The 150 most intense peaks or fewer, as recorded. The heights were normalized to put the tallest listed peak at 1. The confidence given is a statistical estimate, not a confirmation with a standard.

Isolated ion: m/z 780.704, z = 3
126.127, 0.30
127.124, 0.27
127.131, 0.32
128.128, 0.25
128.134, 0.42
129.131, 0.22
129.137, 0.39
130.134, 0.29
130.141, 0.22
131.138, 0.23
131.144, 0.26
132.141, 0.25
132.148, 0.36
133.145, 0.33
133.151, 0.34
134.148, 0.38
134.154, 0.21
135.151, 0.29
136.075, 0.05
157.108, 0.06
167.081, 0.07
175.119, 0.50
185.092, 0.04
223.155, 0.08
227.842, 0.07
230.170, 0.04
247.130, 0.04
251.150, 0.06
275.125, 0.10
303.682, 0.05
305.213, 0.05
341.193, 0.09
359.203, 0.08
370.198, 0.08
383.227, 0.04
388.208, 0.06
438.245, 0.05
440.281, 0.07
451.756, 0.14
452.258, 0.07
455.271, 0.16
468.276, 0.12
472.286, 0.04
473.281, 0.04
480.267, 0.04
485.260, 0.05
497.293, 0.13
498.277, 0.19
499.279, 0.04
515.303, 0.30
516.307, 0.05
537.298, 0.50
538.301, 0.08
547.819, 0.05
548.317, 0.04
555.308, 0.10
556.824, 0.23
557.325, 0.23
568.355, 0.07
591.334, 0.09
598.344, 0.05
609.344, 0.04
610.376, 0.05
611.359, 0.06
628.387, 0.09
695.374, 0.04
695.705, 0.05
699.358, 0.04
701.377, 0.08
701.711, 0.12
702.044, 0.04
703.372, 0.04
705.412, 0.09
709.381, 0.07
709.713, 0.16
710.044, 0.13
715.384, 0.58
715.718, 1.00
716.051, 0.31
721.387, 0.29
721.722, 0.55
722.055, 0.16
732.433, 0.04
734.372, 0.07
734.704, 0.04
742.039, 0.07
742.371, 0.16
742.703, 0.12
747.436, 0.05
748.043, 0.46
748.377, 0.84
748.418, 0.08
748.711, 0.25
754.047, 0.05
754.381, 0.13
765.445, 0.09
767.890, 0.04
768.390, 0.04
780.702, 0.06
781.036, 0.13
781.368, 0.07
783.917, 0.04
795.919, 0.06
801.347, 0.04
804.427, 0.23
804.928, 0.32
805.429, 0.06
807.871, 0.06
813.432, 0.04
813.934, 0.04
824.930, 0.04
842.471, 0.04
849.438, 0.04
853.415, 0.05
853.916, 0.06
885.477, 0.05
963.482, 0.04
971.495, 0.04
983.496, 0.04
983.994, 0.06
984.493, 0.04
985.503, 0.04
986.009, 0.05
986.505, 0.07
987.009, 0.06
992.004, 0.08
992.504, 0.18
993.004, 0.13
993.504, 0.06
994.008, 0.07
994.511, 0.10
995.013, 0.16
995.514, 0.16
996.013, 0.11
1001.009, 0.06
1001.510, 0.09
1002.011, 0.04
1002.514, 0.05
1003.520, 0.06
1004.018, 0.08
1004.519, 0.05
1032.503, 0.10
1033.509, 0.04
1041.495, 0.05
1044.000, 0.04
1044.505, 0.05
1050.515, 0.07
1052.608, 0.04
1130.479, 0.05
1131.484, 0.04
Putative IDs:
1. (tmtpro)-YS(ph)PSQNS(ph)PIHHIPSRR (confidence 98%)
PTMs: a TMTpro tag on the N-terminus, phosphorylation on S2 and phosphorylation on S7 | Intensity explained: 60% | Backbone bonds with an ion: 8 of 15 | Protein: Bcl-2-associated transcription factor 1 (BCLAF1, Q9NYF8) | Location: 284-299 | Species: Homo sapiens | Observed mass: 2339.090 Da | Stretches of unproven order: P3-S7, P8-I9, P13-R15
Fragment assignments: 175.119 (y_1), 515.303 (y_4), 628.387 (y_5), 765.445 (y_6), 383.227 (y_6++), 451.756 (y_7++), 556.824 (y_9++), 853.415 (y_14++), 468.276 (b_1), 157.108 (y_1-H2O), 497.293 (y_4-H2O), 498.277 (y_4-NH3), 610.376 (y_5-H2O), 611.359 (y_5-NH3), 747.436 (y_6-H2O), 748.418 (y_6-NH3), 885.477 (y_7-NH3), 547.819 (y_9-H2O++), 591.334 (y_10-H3PO4++), 804.427 (y_14-H3PO4++), 537.298 (b_2-H3PO4), 721.387 (b_4-H3PO4), 801.347 (b_4-H2O), 849.438 (b_5-H3PO4), 963.482 (b_6-H3PO4), 1130.479 (b_7-H3PO4), 807.871 (b_11-H3PO4++), 440.281 (a_1), 748.043 (p-H3PO4+++), 780.702 (p+++), 341.193 (int. PSR), 388.208 (int. IHH), 485.260 (int. PIHH), 598.344 (int. PIHHI), 136.075 (Imm-Y), 305.213 (cleaved tag), 126.127 (tag reporter), 127.124 (tag reporter), 127.131 (tag reporter), 128.128 (tag reporter), 128.134 (tag reporter), 129.131 (tag reporter), 129.137 (tag reporter), 130.134 (tag reporter), 130.141 (tag reporter), 131.138 (tag reporter), 131.144 (tag reporter), 132.141 (tag reporter), 132.148 (tag reporter), 133.145 (tag reporter), 133.151 (tag reporter), 134.148 (tag reporter), 134.154 (tag reporter), 135.151 (tag reporter), 452.258 (y_7++ iso1), 499.279 (y_4-NH3 iso1), 516.307 (y_4 iso1), 538.301 (b_2-H3PO4 iso1), 548.317 (y_9-H2O++ iso1), 557.325 (y_9++ iso1), 748.377 (p-H3PO4+++ iso1), 748.711 (p-H3PO4+++ iso2), 781.036 (p+++ iso1), 781.368 (p+++ iso2), 804.928 (y_14-H3PO4++ iso1), 805.429 (y_14-H3PO4++ iso2), 853.916 (y_14++ iso1), 1131.484 (b_7-H3PO4 iso1)

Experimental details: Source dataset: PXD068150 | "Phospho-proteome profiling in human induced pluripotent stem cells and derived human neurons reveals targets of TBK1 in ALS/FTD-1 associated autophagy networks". The sample was sourced from Homo sapiens. Proteolytic enzyme: trypsin. The fragments were produced by HCD.